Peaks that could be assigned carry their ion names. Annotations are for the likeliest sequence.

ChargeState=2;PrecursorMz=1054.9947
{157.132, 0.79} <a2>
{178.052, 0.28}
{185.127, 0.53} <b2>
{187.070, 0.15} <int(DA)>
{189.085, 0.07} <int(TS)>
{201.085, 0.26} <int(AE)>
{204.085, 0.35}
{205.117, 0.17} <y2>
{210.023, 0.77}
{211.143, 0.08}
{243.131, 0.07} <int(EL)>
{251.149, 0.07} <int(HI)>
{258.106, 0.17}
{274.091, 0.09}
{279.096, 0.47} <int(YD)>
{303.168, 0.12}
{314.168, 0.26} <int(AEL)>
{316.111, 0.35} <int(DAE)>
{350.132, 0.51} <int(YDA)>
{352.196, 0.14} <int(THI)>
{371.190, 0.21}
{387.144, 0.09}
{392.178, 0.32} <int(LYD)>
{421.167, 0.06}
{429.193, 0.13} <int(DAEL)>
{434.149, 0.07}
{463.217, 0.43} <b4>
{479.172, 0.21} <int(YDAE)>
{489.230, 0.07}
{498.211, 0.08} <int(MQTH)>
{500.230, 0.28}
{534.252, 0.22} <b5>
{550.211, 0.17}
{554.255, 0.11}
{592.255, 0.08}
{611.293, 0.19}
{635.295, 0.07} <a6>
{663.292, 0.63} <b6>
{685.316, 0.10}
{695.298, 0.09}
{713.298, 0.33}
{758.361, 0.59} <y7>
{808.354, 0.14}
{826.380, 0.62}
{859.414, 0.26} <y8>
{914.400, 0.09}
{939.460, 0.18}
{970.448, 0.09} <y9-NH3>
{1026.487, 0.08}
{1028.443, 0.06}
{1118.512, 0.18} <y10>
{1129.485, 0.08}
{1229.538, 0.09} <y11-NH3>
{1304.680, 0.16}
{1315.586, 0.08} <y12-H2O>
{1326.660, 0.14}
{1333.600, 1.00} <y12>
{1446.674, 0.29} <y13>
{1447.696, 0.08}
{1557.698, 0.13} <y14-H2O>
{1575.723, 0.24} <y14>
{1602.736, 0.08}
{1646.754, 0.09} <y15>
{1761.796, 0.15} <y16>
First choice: ALYDAELSQMQTHISDTSV
Probability correct: 0.99
Monoisotopic mass: 2107.9732 Da
Mass error: +0.8 ppm
Explained intensity: 63%
Bond coverage: 10 of 18
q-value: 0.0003
Measured neutral mass: 2107.975 Da
Order not fixed by the main ion series: A1-L2, S8-Q9, M10-Q11, H13-T17, S18-V19

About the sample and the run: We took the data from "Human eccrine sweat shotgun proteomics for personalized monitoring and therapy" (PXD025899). The biological material was derived from Homo sapiens. The peptides result from digestion with trypsin. MS used: Q Exactive Plus. These are deconvoluted peaks, so an ion of higher charge, the precursor included, can appear at its 1+ m/z.